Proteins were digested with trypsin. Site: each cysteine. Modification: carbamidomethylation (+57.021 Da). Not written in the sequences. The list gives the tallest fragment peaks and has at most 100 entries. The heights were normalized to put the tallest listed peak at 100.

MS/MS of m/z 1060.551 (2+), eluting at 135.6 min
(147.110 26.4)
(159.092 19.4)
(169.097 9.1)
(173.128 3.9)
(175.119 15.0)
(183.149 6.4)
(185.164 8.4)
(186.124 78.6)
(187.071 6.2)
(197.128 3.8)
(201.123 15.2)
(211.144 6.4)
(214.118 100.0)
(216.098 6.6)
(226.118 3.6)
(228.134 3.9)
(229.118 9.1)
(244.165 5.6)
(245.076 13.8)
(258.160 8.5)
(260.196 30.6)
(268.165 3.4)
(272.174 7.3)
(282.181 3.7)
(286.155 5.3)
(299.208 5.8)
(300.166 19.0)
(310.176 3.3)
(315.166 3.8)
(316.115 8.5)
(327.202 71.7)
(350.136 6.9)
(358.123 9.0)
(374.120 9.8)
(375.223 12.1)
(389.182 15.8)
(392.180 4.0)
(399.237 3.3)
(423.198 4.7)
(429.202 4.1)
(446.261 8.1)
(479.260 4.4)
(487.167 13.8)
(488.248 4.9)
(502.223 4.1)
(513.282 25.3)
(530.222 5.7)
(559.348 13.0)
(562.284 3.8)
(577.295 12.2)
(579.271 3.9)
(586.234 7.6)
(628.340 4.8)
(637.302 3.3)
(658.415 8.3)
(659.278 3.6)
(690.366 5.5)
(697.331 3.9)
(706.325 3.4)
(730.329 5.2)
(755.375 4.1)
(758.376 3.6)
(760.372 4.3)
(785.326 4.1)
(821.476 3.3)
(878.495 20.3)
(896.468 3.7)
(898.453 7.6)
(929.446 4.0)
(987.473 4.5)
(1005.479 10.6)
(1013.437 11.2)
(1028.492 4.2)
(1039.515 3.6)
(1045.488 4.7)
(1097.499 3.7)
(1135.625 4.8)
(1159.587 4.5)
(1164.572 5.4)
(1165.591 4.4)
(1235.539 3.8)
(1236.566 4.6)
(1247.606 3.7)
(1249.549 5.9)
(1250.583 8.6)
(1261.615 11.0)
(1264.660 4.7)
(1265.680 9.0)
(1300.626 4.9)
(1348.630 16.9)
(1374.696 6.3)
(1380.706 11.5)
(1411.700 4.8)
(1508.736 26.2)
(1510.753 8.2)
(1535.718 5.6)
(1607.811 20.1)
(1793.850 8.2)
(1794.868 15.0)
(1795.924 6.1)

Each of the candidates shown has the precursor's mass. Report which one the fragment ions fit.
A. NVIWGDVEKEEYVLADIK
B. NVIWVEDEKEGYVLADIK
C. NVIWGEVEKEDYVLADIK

Final answer: B, NVIWVEDEKEGYVLADIK. How many b and y ions does each candidate match? 10 for A, 13 for B and 10 for C.

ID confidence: 99%
Annotation:
159.092  immonium W
186.124  a(2)
187.071  EG internal
201.123  VE-CO internal
214.118  b(2)
229.118  VE internal
245.076  ED internal
258.160  WV-CO internal
260.196  y(2)
286.155  WV internal
299.208  a(3)
310.176  b(3)-NH3
315.166  KEG internal
327.202  b(3)
350.136  EGY internal
374.120  EDE internal
375.223  y(3)
399.237  VIW internal
446.261  y(4)
513.282  b(4)
530.222  WVED internal
559.348  y(5)
658.415  y(6)
821.476  y(7)
878.495  y(8)
1135.625  y(10)
1508.736  y(13)
1607.811  y(14)